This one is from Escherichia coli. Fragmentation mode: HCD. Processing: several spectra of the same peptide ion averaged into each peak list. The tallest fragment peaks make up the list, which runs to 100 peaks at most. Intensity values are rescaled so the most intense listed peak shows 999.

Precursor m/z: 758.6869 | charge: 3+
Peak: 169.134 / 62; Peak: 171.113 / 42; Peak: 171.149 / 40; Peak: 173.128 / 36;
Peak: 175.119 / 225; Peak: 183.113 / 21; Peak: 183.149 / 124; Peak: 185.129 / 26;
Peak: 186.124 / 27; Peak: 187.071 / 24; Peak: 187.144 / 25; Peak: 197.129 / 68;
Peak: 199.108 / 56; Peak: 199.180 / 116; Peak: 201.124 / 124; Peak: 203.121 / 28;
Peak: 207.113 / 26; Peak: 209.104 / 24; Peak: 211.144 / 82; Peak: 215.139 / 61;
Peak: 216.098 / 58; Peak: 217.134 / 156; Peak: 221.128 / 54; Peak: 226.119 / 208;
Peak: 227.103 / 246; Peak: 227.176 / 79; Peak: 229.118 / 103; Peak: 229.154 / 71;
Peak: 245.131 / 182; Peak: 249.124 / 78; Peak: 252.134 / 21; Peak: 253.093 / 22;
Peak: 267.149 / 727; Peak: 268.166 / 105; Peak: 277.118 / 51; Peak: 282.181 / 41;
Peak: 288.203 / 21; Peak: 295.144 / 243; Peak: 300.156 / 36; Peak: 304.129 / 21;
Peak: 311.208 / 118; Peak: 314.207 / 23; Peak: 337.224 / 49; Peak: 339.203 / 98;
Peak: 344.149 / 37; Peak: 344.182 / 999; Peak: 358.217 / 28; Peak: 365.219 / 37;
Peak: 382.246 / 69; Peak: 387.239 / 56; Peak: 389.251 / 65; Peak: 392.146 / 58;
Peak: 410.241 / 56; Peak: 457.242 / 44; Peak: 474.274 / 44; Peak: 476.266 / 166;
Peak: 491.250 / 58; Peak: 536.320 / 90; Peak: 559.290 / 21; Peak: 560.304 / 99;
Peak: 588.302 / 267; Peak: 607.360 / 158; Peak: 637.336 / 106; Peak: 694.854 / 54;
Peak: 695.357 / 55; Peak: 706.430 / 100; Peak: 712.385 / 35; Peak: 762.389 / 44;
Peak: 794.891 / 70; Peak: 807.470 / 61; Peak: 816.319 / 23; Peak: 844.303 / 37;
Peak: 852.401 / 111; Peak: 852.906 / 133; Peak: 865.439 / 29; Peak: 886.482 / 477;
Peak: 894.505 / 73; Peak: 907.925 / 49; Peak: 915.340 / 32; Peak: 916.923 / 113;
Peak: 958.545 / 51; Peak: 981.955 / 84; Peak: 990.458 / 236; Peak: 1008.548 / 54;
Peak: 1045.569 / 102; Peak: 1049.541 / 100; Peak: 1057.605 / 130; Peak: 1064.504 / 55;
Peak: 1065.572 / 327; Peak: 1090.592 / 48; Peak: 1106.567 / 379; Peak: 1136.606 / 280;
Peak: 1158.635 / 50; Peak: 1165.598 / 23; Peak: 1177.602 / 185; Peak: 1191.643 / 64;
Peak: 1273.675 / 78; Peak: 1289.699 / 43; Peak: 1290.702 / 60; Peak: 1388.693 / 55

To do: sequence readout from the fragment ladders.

The precursor sits at m/z 758.6869 with charge 3+, so the neutral mass is 2273.039 Da.

y ions in order from the C-terminus, measured from water plus a proton (19.018):
y1 175.119: +156.101 = R
y2 288.203: +113.084 = L/I
y3 389.251: +101.048 = T
y4 536.320: +147.069 = F
y5 607.360: +71.040 = A
y6 706.430: +99.070 = V
y7 807.470: +101.040 = T
y8 894.505: +87.035 = S
y9 1008.548: +114.043 = N
y10 1065.572: +57.024 = G
y11 1136.606: +71.034 = A
y12 1273.675: +137.069 = H
y13 1388.693: +115.018 = D
What is left from the last y ion to MH+: 885.35 = a gap, not read here

These singly charged ions give only part of the sequence: <885.35>DHAGNSTVAFTLR. L is written for L/I.

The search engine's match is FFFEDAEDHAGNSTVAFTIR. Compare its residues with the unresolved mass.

- FFFEDAE: calculated 885.354, observed 885.35
Whole peptide: calculated 2273.039 Da, measured 2273.039.

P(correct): 99%
Peak assignments: y1 175.119, y3-H2O^2+ 186.124, a2 267.149, y2 288.203, b2 295.144, y3 389.251, FED internal 392.146, y4 536.320, y5 607.360, y12^2+ 637.336, y13^2+ 694.854, y13^2+ isotope 695.357, y6 706.430, y15^2+ 794.891, y7 807.470, y16^2+ 852.401, y16^2+ isotope 852.906, y8 894.505, y17-H2O^2+ 907.925, y17^2+ 916.923, y18^2+ 990.458, y9 1008.548, y10 1065.572, y11 1136.606, y12 1273.675, y13 1388.693